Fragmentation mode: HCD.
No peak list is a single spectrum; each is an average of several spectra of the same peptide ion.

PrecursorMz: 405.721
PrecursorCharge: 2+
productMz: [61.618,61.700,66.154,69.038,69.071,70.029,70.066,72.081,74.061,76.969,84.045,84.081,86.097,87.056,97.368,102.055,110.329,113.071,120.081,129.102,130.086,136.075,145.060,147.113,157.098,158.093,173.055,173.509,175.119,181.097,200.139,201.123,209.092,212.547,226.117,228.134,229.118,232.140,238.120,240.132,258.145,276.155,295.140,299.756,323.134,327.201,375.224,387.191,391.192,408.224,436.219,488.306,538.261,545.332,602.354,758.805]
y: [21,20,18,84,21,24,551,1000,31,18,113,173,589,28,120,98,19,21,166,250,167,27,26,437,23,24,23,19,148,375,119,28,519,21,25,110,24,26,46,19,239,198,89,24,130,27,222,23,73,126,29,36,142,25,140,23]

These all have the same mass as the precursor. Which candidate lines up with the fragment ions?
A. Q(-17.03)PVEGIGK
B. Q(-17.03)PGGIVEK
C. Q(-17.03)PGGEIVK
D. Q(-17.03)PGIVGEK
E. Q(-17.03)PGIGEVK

Option B.

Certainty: 0.99
Fragment annotation: 70.066 -> immonium P, 72.081 -> immonium V, 84.045 -> a1, 84.081 -> immonium K-NH3, 86.097 -> immonium L/I, 102.055 -> immonium E, 129.102 -> y1-H2O, 130.086 -> y1-NH3, 147.113 -> y1, 181.097 -> a2, 201.123 -> internal-VE-CO, 209.092 -> b2, 228.134 -> internal-GGI, 229.118 -> internal-VE, 238.120 -> a3, 258.145 -> y2-H2O, 276.155 -> y2, 295.140 -> a4, 323.134 -> b4, 327.201 -> internal-GGIV, 375.224 -> y3, 408.224 -> a5, 436.219 -> b5, 488.306 -> y4, 545.332 -> y5, 602.354 -> y6